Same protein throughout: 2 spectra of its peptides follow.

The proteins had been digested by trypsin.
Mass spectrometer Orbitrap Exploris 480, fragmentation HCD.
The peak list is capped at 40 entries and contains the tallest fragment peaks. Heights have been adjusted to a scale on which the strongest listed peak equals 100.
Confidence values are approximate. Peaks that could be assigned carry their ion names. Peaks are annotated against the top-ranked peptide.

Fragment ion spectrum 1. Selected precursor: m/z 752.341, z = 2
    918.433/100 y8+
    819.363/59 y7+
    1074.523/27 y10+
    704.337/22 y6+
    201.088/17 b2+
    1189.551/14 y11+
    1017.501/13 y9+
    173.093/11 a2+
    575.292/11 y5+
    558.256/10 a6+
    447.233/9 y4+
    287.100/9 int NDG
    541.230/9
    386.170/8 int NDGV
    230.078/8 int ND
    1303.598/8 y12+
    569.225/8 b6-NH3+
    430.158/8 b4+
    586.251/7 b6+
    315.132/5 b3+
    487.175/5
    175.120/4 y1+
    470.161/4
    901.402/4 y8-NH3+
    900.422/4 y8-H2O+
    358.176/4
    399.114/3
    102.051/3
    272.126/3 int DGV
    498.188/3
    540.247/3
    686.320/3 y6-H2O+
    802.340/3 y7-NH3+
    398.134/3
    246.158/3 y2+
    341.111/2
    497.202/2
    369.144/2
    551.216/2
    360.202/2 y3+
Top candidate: AENDGVVDEQSNAR
Chance of being right: 99%

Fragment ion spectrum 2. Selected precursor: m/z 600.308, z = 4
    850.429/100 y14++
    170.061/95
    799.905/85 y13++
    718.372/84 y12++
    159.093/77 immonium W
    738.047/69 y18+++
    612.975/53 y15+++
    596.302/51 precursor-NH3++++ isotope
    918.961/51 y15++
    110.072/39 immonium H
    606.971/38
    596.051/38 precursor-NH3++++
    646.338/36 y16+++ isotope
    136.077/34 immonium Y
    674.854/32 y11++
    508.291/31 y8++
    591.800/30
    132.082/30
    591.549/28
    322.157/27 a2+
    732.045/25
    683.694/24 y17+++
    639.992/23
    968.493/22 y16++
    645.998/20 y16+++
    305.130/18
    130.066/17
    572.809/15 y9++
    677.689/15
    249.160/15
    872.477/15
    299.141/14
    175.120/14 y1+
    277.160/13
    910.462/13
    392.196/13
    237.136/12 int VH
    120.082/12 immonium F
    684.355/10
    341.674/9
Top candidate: WYIVHTYSGFENRVEQTLR
Chance of being right: 99%

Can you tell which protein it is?
Transcription termination/antitermination protein NusG (nusG, A0A4P6HJ88, Solidesulfovibrio carbinolicus).

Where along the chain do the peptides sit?
AENDGVVDEQSNAR (2-15), WYIVHTYSGFENRVEQTLR (16-34).

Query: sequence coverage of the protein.
18% of the sequence (33 out of 187 residues).